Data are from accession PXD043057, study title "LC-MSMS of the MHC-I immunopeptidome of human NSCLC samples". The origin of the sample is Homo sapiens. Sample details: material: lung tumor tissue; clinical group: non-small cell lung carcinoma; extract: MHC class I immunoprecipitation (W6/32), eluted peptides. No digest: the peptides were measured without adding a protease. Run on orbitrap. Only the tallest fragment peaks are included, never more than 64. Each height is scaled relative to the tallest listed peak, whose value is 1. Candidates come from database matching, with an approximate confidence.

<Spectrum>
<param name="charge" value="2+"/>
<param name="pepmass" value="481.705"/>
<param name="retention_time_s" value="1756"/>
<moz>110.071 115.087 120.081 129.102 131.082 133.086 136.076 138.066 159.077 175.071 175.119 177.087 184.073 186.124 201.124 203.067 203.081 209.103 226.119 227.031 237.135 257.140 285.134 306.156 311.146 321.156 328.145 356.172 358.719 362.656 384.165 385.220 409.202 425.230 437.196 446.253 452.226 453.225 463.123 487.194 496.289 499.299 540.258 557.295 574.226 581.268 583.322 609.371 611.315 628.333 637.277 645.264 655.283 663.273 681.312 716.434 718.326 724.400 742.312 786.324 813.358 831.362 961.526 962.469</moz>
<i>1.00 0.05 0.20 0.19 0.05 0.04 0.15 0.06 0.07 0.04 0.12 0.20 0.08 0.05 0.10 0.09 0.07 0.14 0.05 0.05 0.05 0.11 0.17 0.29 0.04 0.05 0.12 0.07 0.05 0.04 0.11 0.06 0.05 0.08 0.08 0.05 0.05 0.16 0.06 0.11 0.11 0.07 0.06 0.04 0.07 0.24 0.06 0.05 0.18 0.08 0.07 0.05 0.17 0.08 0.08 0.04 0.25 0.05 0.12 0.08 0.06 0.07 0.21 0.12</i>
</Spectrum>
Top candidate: MPAHFSDSA, probability 98%
PTMs: none; Theoretical neutral mass: 961.3964 Da; Explained intensity: 40%; Cleavages seen: 4 of 8; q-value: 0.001; Observed mass: 961.395 Da; Stretches of unproven order: P2-A3, F5-D7, S8-A9
Annotated peaks:
- 110.071: immonium H
- 120.081: immonium F
- 159.077: y2-H2O
- 177.087: y2
- 306.156: internal PAH
- 356.172: internal AHF
- 409.202: a4
- 437.196: b4
- 453.225: internal PAHF
- 487.194: internal HFSD
- 540.258: internal PAHFS
- 645.264: y6-H2O
- 655.283: internal PAHFSD
- 663.273: y6
- 786.324: b7
- 813.358: y8-H2O
- 831.362: y8